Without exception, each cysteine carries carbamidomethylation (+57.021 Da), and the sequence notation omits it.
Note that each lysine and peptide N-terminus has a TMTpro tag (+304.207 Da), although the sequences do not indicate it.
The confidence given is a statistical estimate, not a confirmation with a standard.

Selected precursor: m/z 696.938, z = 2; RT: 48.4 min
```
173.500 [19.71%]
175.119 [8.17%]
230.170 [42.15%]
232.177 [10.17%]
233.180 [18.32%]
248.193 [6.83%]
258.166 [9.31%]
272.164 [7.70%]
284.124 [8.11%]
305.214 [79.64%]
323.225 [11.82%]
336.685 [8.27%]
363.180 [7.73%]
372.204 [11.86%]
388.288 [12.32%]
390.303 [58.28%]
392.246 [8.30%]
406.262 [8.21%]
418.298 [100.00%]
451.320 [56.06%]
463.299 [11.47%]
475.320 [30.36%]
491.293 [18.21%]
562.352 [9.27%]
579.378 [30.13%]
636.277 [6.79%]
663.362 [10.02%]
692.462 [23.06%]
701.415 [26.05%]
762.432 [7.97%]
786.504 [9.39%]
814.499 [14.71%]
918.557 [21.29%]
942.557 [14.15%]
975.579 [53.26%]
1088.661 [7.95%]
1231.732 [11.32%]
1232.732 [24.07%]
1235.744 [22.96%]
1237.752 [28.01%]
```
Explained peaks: y1 = 451.320 | y2 = 579.378 | y3 = 692.462 | y5 = 918.557 | y6 = 975.579 | b1 = 418.298 | b2 = 475.320 | b4 = 701.415 | b5 = 814.499 | b6 = 942.557 | y2-NH3 = 562.352 | a1 = 390.303 | a5 = 786.504 | int. GPE = 284.124 | cleaved tag = 305.214
Leading candidate: IGPEIQK
Assignment confidence: good
Could also be: nothing close
Modified residues: only the fixed ones
Formula: C51[13C]14H111N11[15N]4O17
Calculated monoisotopic mass: 1391.8633 Da
Bond coverage: 5 of 6
Protein match: WW domain-binding protein 4 (Wbp4, Q5HZF2)
Location: 260-266
Taxon: Rattus norvegicus
Measured neutral mass: 1391.861 Da
Residues whose order the peaks leave open: P3-E4

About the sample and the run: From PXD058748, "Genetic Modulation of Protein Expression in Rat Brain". The origin of the sample is Rattus norvegicus. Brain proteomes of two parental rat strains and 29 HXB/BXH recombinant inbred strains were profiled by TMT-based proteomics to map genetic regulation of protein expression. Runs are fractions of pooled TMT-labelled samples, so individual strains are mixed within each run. Conditions of this sample: material: whole brain. Proteolytic enzyme: trypsin. Precursors were fragmented using HCD; instrument: Orbitrap Fusion.